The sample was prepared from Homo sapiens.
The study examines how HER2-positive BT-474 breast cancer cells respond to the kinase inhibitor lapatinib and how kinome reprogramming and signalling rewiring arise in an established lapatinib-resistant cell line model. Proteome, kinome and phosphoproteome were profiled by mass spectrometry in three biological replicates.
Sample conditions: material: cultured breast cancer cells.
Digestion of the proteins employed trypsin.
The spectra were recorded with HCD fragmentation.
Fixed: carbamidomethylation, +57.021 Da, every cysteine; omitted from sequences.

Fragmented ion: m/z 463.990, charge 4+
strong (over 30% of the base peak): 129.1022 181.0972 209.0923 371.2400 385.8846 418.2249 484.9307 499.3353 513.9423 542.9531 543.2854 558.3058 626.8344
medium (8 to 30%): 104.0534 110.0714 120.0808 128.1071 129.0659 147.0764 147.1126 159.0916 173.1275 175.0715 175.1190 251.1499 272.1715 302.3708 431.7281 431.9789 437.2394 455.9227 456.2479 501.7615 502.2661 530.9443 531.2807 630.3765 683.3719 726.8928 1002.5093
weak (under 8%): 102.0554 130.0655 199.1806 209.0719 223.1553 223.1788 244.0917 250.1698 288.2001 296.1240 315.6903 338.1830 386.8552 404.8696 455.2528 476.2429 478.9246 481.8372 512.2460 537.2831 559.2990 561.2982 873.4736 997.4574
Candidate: EPSSSLHLEGWMKVPR - secure
Bonds covered: 14 of 15; Taxon: Homo sapiens; Order taken from the database: G10-W11
Peaks accounted for:
543.2854 y14+++ isotope
209.0923 b2-H2O
542.9531 y14+++
418.2249 y10+++
626.8344 y10++
513.9423 y13+++
499.3353 y4
558.3058 y9++
484.9307 y12+++
371.2400 y3
272.1715 y2
110.0714 immonium H
431.9789 y15++++ isotope
147.0764 internal-SS-CO
431.7281 y15++++
251.1499 internal-LH
726.8928 y12++
437.2394 y7++
175.1190 y1
159.0916 immonium W
630.3765 y5
683.3719 y11++
1002.5093 y8
175.0715 internal-SS
501.7615 y8++
455.9227 y11+++
104.0534 immonium M
338.1830 internal-SLH
873.4736 y7
250.1698 y4++
223.1553 internal-LH-CO
102.0554 a1
315.6903 y5++
296.1240 b3-H2O